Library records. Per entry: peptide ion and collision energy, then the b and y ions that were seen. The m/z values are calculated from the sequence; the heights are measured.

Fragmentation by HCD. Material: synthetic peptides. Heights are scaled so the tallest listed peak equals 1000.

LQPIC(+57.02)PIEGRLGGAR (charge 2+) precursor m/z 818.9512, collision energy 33
- 175.119 / 90 y1
- 242.150 / 222 b2
- 303.178 / 12 y3
- 339.203 / 32 b3
- 360.199 / 18 y4
- 452.287 / 15 b4
- 473.283 / 35 y5
- 513.296 / 62 y10²⁺
- 593.311 / 74 y11²⁺
- 612.317 / 11 b5
- 686.406 / 84 y7
- 698.380 / 1000 y13²⁺
- 762.409 / 56 y14²⁺
- 815.448 / 16 y8
- 951.497 / 20 b8
- 1025.585 / 82 y10
- 1185.616 / 42 y11
- 1298.700 / 23 y12
- 1395.753 / 130 y13
- 1462.783 / 32 b14

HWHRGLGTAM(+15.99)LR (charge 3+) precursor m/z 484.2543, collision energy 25
- 175.119 / 60 y1
- 309.156 / 42 b4²⁺
- 324.146 / 199 b2
- 394.209 / 46 b6²⁺
- 473.244 / 103 b8²⁺
- 495.779 / 19 y9²⁺
- 506.276 / 12 y4
- 508.762 / 18 b9²⁺
- 564.309 / 739 y10²⁺
- 582.280 / 52 b10²⁺
- 638.822 / 38 b11²⁺
- 657.348 / 1000 y11²⁺
- 664.345 / 32 y6
- 834.450 / 24 y8

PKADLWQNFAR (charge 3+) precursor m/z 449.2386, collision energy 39
- 175.119 / 1000 y1
- 206.613 / 39 b4²⁺
- 226.155 / 309 b2
- 246.156 / 307 y2
- 297.192 / 86 b3
- 356.195 / 61 b6²⁺
- 393.224 / 333 y3
- 412.219 / 255 b4
- 507.267 / 840 y4
- 525.303 / 179 b5
- 635.326 / 513 y5
- 711.382 / 78 b6
- 821.405 / 43 y6

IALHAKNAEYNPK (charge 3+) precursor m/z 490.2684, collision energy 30
- 147.113 / 136 y1
- 185.128 / 360 b2
- 244.166 / 409 y2
- 358.208 / 79 y3
- 410.245 / 38 b8²⁺
- 435.271 / 31 b4
- 474.767 / 18 b9²⁺
- 482.248 / 76 y8²⁺
- 506.309 / 57 b5
- 517.767 / 181 y9²⁺
- 521.272 / 230 y4
- 556.298 / 26 b10²⁺
- 586.296 / 843 y10²⁺
- 613.320 / 48 b11²⁺
- 642.838 / 553 y11²⁺
- 650.314 / 161 y5
- 661.846 / 18 b12²⁺
- 678.357 / 1000 y12²⁺
- 721.352 / 172 y6
- 835.394 / 212 y7
- 963.489 / 140 y8
- 1034.526 / 195 y9
- 1171.585 / 15 y10

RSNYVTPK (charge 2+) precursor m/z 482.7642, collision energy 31
- 147.113 / 181 y1
- 244.166 / 1000 y2
- 310.661 / 20 b5²⁺
- 345.213 / 93 y3
- 358.183 / 25 b3
- 361.185 / 92 b6²⁺
- 521.247 / 250 b4
- 607.345 / 23 y5
- 620.315 / 266 b5
- 721.363 / 849 b6

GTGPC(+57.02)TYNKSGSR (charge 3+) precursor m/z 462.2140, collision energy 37
- 136.073 / 357 imm. Y
- 159.076 / 322 b2
- 175.119 / 364 y1
- 319.172 / 532 y3
- 406.204 / 1000 y4
- 406.206 / 1000 y7²⁺
- 456.730 / 233 y8²⁺
- 534.299 / 350 y5
- 536.746 / 468 y9²⁺
- 585.272 / 275 y10²⁺
- 648.342 / 642 y6
- 811.406 / 414 y7
- 912.453 / 569 y8
- 1072.484 / 342 y9

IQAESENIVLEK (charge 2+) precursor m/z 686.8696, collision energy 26
- 147.113 / 36 y1
- 242.150 / 575 b2
- 276.155 / 52 y2
- 313.187 / 142 b3
- 389.239 / 112 y3
- 442.230 / 43 b4
- 466.258 / 2 y8²⁺
- 488.308 / 95 y4
- 529.262 / 3 b5
- 566.298 / 3 y10²⁺
- 601.392 / 21 y5
- 630.328 / 93 y11²⁺
- 658.304 / 3 b6
- 715.435 / 58 y6
- 772.347 / 14 b7
- 844.477 / 52 y7
- 885.431 / 21 b8
- 931.509 / 223 y8
- 984.500 / 21 b9
- 1060.552 / 199 y9
- 1097.584 / 8 b10
- 1131.589 / 1000 y10
- 1226.626 / 4 b11
- 1259.648 / 25 y11

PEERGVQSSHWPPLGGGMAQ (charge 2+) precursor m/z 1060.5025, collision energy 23
- 520.218 / 28 y6
- 668.336 / 21 b6
- 695.829 / 23 b12²⁺
- 730.355 / 60 y8
- 796.395 / 63 b7
- 800.897 / 54 b14²⁺
- 827.408 / 1000 y9
- 829.408 / 34 b15²⁺
- 857.918 / 25 b16²⁺
- 882.934 / 21 y17²⁺
- 883.427 / 25 b8
- 947.455 / 176 y18²⁺
- 951.949 / 93 b18²⁺
- 970.459 / 31 b9
- 987.468 / 157 b19²⁺
- 1013.487 / 96 y10
- 1107.518 / 150 b10
- 1237.578 / 24 y12
- 1293.597 / 720 b11
- 1324.610 / 19 y13
- 1390.650 / 29 b12
- 1600.787 / 29 b14

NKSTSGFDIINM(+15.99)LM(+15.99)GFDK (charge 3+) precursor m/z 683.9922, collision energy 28
- 147.113 / 91 y1
- 243.145 / 96 b2
- 262.140 / 182 y2
- 330.177 / 17 b3
- 361.677 / 11 b7²⁺
- 363.678 / 14 y6²⁺
- 409.208 / 36 y3
- 419.190 / 253 b8²⁺
- 431.225 / 37 b4
- 437.196 / 43 y7²⁺
- 466.230 / 298 y4
- 475.733 / 130 b9²⁺
- 494.217 / 175 y8²⁺
- 518.257 / 140 b5
- 532.275 / 12 b10²⁺
- 550.759 / 128 y9²⁺
- 575.278 / 72 b6
- 589.296 / 34 b11²⁺
- 607.301 / 12 y10²⁺
- 613.265 / 260 y5
- 662.814 / 64 b12²⁺
- 722.347 / 110 b7
- 726.349 / 279 y6
- 821.384 / 17 b15²⁺
- 837.374 / 1000 b8
- 873.384 / 198 y7
- 950.458 / 731 b9
- 987.427 / 838 y8
- 1063.542 / 132 b10
- 1100.511 / 225 y9
- 1177.585 / 31 b11
- 1213.596 / 30 y10

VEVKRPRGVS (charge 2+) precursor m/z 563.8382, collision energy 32
- 106.050 / 118 y1
- 229.118 / 452 b2
- 400.248 / 101 y7²⁺
- 433.272 / 255 b7²⁺
- 449.783 / 1000 y8²⁺
- 461.783 / 93 b8²⁺
- 511.317 / 207 b9²⁺
- 515.294 / 264 y5

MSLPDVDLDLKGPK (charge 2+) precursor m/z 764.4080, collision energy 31
- 147.113 / 15 y1
- 219.080 / 185 b2
- 244.166 / 22 y2
- 301.187 / 90 y3
- 332.164 / 35 b3
- 429.282 / 62 y4
- 492.790 / 47 y9²⁺
- 542.366 / 95 y5
- 544.244 / 4 b5
- 550.303 / 53 y10²⁺
- 598.830 / 1000 y11²⁺
- 657.393 / 86 y6
- 698.888 / 11 y13²⁺
- 770.477 / 126 y7
- 885.504 / 246 y8
- 984.572 / 168 y9
- 1099.599 / 175 y10
- 1196.652 / 687 y11
- 1309.736 / 17 y12
- 1396.768 / 24 y13

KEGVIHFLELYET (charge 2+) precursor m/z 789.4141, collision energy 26
- 120.066 / 40 y1
- 249.108 / 111 y2
- 258.145 / 24 b2
- 315.166 / 10 b3
- 412.171 / 123 y3
- 414.235 / 43 b4
- 462.769 / 44 b8²⁺
- 525.255 / 40 y4
- 527.290 / 381 b9²⁺
- 582.800 / 13 y9²⁺
- 583.832 / 592 b10²⁺
- 654.298 / 29 y5
- 664.378 / 138 b6
- 665.364 / 626 b11²⁺
- 729.885 / 1000 b12²⁺
- 767.382 / 18 y6
- 811.446 / 89 b7
- 914.451 / 22 y7
- 924.530 / 117 b8
- 1051.510 / 79 y8
- 1053.573 / 194 b9
- 1164.594 / 22 y9
- 1166.657 / 269 b10
- 1320.683 / 12 y11
- 1329.720 / 131 b11
- 1449.726 / 11 y12
- 1458.763 / 14 b12

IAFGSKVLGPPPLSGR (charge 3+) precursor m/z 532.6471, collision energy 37
- 175.119 / 175 y1
- 185.128 / 477 b2
- 232.140 / 48 y2
- 265.158 / 81 y5²⁺
- 313.685 / 231 y6²⁺
- 319.172 / 87 y3
- 362.211 / 139 y7²⁺
- 432.257 / 95 y4
- 529.309 / 921 y5
- 560.846 / 37 y11²⁺
- 604.362 / 70 y12²⁺
- 626.362 / 966 y6
- 632.872 / 27 y13²⁺
- 639.384 / 33 b13²⁺
- 703.414 / 132 b7
- 706.406 / 132 y14²⁺
- 723.415 / 632 y7
- 741.925 / 27 y15²⁺
- 780.436 / 1000 y8
- 873.519 / 165 b9
- 893.520 / 806 y9
- 992.589 / 301 y10